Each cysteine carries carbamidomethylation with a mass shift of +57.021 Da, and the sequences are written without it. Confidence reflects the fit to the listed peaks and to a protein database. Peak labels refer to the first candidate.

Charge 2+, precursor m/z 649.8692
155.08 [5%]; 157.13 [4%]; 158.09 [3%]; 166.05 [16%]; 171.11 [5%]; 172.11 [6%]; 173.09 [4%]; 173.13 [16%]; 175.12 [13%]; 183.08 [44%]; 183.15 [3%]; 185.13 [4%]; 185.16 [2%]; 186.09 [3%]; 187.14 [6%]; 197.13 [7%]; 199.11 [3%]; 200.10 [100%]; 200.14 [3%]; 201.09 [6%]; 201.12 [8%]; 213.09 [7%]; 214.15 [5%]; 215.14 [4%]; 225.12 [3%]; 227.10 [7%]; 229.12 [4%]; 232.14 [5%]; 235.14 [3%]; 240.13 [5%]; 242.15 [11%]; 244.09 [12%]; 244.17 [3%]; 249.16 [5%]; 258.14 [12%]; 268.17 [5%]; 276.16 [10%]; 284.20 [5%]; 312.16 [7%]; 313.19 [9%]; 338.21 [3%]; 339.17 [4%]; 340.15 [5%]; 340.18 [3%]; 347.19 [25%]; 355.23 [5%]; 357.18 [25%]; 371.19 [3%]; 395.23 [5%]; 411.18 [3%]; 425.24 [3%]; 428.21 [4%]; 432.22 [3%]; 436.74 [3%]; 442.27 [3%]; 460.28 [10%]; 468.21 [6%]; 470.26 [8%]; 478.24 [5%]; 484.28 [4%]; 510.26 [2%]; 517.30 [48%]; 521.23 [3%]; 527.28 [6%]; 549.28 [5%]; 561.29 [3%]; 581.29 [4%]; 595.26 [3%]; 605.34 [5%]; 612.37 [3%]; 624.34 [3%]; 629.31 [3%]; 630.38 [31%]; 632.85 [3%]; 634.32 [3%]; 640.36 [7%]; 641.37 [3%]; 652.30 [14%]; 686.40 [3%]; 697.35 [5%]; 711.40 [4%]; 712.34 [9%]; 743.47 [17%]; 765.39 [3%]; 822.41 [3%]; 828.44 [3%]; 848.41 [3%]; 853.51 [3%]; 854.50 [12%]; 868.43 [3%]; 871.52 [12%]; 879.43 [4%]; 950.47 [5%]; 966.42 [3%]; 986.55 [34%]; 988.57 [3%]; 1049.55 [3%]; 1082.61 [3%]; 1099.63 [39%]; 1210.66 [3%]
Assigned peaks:
  157.13 internal LA-CO
  171.11 internal LG
  172.11 a2
  173.09 internal AE-CO
  183.08 b2-NH3
  185.13 internal LA
  200.10 b2
  201.09 internal AE
  214.15 internal QL-CO
  242.15 internal QL
  244.09 internal DQ
  258.14 y2-H2O
  276.16 y2
  284.20 internal LLG
  313.19 b3
  347.19 y3
  355.23 internal QLL
  357.18 internal QLD
  371.19 internal GLAE
  411.18 b4-NH3
  428.21 b4
  442.27 y4-H2O
  460.28 y4
  470.26 internal LDQL
  517.30 y5
  605.34 y11-H2O^2+
  612.37 y6-H2O
  630.38 y6
  743.47 y7
  853.51 y8-H2O
  854.50 y8-NH3
  871.52 y8
  986.55 y9
  1082.61 y10-NH3
  1099.63 y10
  1210.66 y11-NH3
Proposed peptide: AQLDQLLGLAEK
Est. probability: 0.99
Modifications: none | Formula: C57H99N15O19 | Precursor mass error: -0.2 ppm | Share of listed intensity explained: 64% | Backbone bonds with an ion: 9 of 11 | Precursor neutral mass: 1297.724 Da | Residues whose order the peaks leave open: A1-Q2, E11-K12

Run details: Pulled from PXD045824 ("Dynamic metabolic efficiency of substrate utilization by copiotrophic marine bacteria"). Organisms in this study: Alteromonas macleodii and Ruegeria pomeroyi DSS-3. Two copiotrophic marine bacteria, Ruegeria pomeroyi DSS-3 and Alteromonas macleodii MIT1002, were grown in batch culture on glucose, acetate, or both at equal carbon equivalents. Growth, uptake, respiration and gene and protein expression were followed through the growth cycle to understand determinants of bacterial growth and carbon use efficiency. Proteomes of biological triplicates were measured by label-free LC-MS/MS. Sample details: strain: DSS-3; material: cells; medium: glucose + acetate. Proteolysis: trypsin. Acquired on Orbitrap Fusion.